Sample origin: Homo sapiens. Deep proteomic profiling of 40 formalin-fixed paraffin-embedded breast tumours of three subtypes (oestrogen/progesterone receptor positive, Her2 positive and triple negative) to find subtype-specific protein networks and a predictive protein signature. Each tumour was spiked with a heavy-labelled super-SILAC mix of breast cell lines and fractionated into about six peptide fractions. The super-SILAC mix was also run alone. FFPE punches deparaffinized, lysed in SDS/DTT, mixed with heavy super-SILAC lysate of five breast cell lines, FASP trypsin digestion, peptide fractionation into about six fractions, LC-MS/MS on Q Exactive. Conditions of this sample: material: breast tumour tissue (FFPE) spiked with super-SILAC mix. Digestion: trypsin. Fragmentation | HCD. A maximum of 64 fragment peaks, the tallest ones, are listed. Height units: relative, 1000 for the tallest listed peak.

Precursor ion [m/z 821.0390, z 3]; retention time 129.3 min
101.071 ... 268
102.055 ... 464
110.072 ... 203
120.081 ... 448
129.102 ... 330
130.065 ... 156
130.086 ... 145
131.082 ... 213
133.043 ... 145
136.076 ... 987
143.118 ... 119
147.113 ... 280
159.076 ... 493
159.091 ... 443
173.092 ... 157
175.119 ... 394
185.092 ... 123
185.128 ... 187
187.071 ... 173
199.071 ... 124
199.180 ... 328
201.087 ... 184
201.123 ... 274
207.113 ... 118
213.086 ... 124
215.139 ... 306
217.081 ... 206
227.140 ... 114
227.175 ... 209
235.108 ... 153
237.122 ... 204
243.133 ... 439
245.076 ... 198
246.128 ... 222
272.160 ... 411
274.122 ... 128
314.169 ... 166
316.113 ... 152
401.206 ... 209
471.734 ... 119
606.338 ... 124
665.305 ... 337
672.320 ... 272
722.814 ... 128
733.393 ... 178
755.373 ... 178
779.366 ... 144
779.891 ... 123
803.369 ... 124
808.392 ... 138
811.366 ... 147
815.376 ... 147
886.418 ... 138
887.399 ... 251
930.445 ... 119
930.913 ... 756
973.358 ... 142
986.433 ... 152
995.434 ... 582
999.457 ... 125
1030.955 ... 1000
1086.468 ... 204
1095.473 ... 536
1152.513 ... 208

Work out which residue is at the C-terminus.
R, that is, arginine.

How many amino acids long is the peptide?
Residue count: 23.

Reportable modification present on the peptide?
Nope.

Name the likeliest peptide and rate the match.
SALEAESESLDSFTADSDSTSRR
P(correct): 99%

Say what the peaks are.
175.12,y1
606.34,y5
808.39,y7
665.31,y12 2+
722.81,y13 2+
779.37,y14 2+
887.40,y16 2+
930.91,y17 2+
995.43,y18 2+
1030.96,y19 2+
1095.47,y20 2+
159.08,b2
272.16,b3
401.21,b4
986.43,y18-H2O 2+
1086.47,y20-H2O 2+
999.46,b10-H2O
131.08,a2
173.09,int. TA
185.13,int. AL
187.07,int. AD
199.07,int. ES-H2O
201.09,int. EA
201.12,int. SL
207.11,int. SF-CO
215.14,int. LE-CO
217.08,int. ES
235.11,int. SF
243.13,int. LE
314.17,int. ALE
102.06,imm(E)
120.08,imm(F)

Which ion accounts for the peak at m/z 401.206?
What appears at m/z 401.206 is b4, namely the first 4 residues (SALE), charge 1+.

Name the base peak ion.
You are looking at y19 2+ at m/z 1030.955, which corresponds to the last 19 residues (AESESLDSFTADSDSTSRR), charge 2+.

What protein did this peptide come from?
Synaptotagmin-like protein 4 (SYTL4, Q96C24), residues 193 to 215.

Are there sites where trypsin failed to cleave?
1: after R22.